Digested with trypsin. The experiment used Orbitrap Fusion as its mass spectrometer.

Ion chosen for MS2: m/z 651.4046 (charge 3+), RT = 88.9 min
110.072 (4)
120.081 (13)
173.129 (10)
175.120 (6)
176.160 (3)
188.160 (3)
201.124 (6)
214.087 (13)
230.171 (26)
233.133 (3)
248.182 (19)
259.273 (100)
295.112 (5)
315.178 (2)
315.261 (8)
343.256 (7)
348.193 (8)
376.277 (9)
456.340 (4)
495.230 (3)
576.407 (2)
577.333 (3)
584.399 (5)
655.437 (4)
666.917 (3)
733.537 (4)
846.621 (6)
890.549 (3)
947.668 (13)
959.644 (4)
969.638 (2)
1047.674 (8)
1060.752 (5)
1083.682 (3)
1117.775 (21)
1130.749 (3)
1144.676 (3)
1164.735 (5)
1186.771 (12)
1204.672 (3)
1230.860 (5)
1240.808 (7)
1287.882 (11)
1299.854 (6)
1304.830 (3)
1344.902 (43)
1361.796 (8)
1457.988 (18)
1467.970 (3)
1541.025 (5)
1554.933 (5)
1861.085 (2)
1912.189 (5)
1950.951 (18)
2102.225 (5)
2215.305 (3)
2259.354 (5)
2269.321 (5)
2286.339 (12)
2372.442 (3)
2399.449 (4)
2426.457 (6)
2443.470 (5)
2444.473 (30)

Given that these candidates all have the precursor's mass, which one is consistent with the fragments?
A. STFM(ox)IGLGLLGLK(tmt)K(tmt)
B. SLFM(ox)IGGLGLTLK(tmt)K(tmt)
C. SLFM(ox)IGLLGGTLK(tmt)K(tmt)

SLFM(ox)IGGLGLTLK(tmt)K(tmt), choice B. Looking at matched b and y ions, we get 3 for A, 13 for B and 10 for C.

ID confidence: very strong
Peaks accounted for:
- y1, 376.277
- y2, 733.537
- y3, 846.621
- y4, 947.668
- y5, 1060.752
- y6, 1117.775
- y7, 1230.860
- y8, 1287.882
- y9, 1344.902
- y10, 1457.988
- b2, 201.124
- b3, 348.193
- b4, 495.230
- y11-CH4SO, 1541.025
- a2, 173.129
- F immonium, 120.081
- tag ion, 230.171